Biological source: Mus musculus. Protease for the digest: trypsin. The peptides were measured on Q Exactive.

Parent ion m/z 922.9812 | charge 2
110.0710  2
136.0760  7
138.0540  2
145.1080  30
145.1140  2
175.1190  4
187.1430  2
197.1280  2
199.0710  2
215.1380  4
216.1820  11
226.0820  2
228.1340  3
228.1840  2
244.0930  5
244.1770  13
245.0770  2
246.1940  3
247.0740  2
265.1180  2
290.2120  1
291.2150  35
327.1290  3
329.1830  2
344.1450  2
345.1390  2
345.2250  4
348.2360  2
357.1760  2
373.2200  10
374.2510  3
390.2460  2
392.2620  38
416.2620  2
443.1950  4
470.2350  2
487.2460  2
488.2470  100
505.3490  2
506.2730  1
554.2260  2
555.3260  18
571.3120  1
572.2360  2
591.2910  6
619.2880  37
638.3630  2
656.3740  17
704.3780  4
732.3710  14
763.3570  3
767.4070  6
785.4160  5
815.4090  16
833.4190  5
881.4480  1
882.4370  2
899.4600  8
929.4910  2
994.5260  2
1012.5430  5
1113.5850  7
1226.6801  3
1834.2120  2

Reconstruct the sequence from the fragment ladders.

Precursor: m/z 922.9812; charge: 2+; neutral mass: 1843.948 Da.

Starting from water plus a proton (19.018), the y series reads from the C-terminus:
y1 291.2150: +272.1972 = K(+144.10)
y2 392.2620: +101.0470 = T
y3 555.3260: +163.0640 = Y
y4 656.3740: +101.0480 = T
y5 785.4160: +129.0420 = E
y6 899.4600: +114.0440 = N
y7 1012.5430: +113.0830 = L/I
y8 1113.5850: +101.0420 = T
y9 1226.6801: +113.0951 = L/I
Gap from the last y ion to MH+: 618.28 = residues not identified by this step

b series (read from the N-terminus; start 1.007, a proton):
b1 244.1770: +243.1697 = V with the terminal +144.10
b2 373.2200: +129.0430 = E
b3 488.2470: +115.0270 = D
b4 619.2880: +131.0410 = M
b5 732.3710: +113.0830 = L/I
b6 833.4190: +101.0480 = T

Match = (itraq4)-VEDMLTLNETYTK(itraq4), mass (calc.) = 1843.948 Da. Caveat: nothing in these steps tells L from I.

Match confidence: 99%
Peak annotations: b3 = 488.2470; y2 = 392.2620; b4 = 619.2880; y1 = 291.2150; whole tag = 145.1080; y3 = 555.3260; y4 = 656.3740; b6-H2O = 815.4090; b5 = 732.3710; b1 = 244.1770; a1 = 216.1820; b2 = 373.2200; y6 = 899.4600; y8 = 1113.5850; imm. Y = 136.0760; a4 = 591.2910; y5-H2O = 767.4070; b6 = 833.4190; y5 = 785.4160; y7 = 1012.5430; NE internal = 244.0930; LT internal = 215.1380; a5 = 704.3780; a2 = 345.2250; NET-H2O internal = 327.1290; LN internal = 228.1340; y9 = 1226.6801; y2-H2O = 374.2510; ED internal = 245.0770; NE-H2O internal = 226.0820; NET internal = 345.1390; TY internal = 265.1180; y4-H2O = 638.3630; LT-CO internal = 187.1430; TLN internal = 329.1830; LNE internal = 357.1760; y6-NH3 = 882.4370; b3-H2O = 470.2350; y7-H2O = 994.5260; LT-H2O internal = 197.1280; DM internal = 247.0740; y6-H2O = 881.4480